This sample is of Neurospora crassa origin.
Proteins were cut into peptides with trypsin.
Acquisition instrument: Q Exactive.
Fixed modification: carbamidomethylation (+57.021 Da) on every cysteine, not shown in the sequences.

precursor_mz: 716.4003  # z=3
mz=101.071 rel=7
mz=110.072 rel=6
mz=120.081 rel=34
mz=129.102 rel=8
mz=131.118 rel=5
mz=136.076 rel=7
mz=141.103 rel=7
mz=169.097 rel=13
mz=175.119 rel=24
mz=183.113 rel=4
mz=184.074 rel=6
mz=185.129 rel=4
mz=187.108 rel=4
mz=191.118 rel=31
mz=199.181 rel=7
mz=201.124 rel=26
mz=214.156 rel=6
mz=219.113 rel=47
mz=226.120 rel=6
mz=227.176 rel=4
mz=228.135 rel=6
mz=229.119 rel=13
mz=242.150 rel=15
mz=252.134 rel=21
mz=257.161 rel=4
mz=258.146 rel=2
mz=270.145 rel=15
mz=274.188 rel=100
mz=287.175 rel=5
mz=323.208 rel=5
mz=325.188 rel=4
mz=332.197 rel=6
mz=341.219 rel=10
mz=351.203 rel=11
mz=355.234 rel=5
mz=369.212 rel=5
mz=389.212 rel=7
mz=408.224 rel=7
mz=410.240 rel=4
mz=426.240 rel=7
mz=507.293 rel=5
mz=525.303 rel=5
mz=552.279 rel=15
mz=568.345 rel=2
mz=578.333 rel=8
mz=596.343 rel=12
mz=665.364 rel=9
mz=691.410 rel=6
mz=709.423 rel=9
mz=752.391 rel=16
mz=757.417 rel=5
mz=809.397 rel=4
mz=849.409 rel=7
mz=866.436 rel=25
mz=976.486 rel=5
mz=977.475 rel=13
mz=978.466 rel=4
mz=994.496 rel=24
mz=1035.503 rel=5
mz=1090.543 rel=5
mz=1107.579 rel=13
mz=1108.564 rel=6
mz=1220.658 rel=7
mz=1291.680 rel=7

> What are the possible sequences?
1. FAIPATVGVALLQNSIYDVR (99%)

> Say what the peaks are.
imm(Q) at 101.071; imm(F) at 120.081; imm(Y) at 136.076; internal PA-CO at 141.103; internal PA at 169.097; y1 at 175.119; internal TV-H2O at 183.113; internal AI at 185.129; a2 at 191.118; internal LL-CO at 199.181; internal TV at 201.124; internal LQ-CO at 214.156; b2 at 219.113; internal LL at 227.176; internal GVA at 228.135; internal LQ at 242.150; internal PAT-H2O at 252.134; y2-NH3 at 257.161; internal TVG at 258.146; internal PAT at 270.145; y2 at 274.188; b3 at 332.197; internal GVAL at 341.219; internal LLQ at 355.234; internal PATV at 369.212; y3 at 389.212; internal PATVGV at 525.303; y4 at 552.279; y5 at 665.364; y6 at 752.391; b8 at 757.417; y7-NH3 at 849.409; y7 at 866.436; y8-H2O at 976.486; y8-NH3 at 977.475; y8 at 994.496; y9-NH3 at 1090.543; y9 at 1107.579; y10 at 1220.658

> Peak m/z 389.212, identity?
m/z 389.212 is assigned as y3, that is, the last 3 residues (DVR), charge 1+.

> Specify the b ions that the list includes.
b2, b3 and b8.